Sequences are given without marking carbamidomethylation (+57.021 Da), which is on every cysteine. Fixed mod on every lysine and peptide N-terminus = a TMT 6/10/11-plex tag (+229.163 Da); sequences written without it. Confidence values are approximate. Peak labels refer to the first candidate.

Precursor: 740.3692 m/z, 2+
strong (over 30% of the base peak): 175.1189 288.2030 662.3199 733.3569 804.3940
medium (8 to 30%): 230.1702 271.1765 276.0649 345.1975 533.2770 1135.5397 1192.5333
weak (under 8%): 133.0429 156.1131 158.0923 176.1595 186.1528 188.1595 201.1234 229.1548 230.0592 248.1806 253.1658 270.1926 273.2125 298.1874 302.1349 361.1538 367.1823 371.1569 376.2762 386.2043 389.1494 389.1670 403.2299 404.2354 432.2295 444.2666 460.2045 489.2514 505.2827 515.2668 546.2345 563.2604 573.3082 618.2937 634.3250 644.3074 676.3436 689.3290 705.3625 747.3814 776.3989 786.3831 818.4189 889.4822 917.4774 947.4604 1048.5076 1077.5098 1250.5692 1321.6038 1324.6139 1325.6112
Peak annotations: 175.12 is y1 +R, 288.20 is y2 +I, 403.23 is y3 +D, 563.26 is y4 +C, 676.34 is y5 +I, 747.38 is y6 +A, 818.42 is y7 +A, 947.46 is y8 +E, 1048.51 is y9 +T, 1135.54 is y10 +S, 345.20 is b1 +D, 432.23 is b2 +S, 533.28 is b3 +T, 662.32 is b4 +E, 733.36 is b5 +A, 804.39 is b6 +A, 917.48 is b7 +I, 1077.51 is b8 +C, 1192.53 is b9 +D, 158.09 is y1-NH3, 270.19 is y2-H2O, 271.18 is y2-NH3, 386.20 is y3-NH3, 546.23 is y4-NH3, 515.27 is b3-H2O, 644.31 is b4-H2O, 786.38 is b6-H2O, 404.24 is a2, 505.28 is a3, 634.33 is a4, 705.36 is a5, 776.40 is a6, 889.48 is a7, 276.06 is int CD, 302.13 is int TEA, 389.15 is int ICD, 389.17 is int STEA, 133.04 is C(cam) immonium, 230.17 is tag ion
Match: DSTEAAICDIR 99%
PTMs: only the fixed ones; Elemental formula: C57[13C]4H103N16[15N]O23S; Calculated mass: 1478.7238 Da; Precursor error: +0.0 ppm; Share of listed intensity explained: 86%; Bond coverage: 10 of 10; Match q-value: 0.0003; Organism: Rattus norvegicus; Precursor neutral mass: 1478.724 Da

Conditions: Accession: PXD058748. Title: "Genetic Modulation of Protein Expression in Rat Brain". Sample origin: Rattus norvegicus. The sample: material: whole brain. For digestion, trypsin was used. Instrument used: Orbitrap Fusion. Fragmentation used: HCD.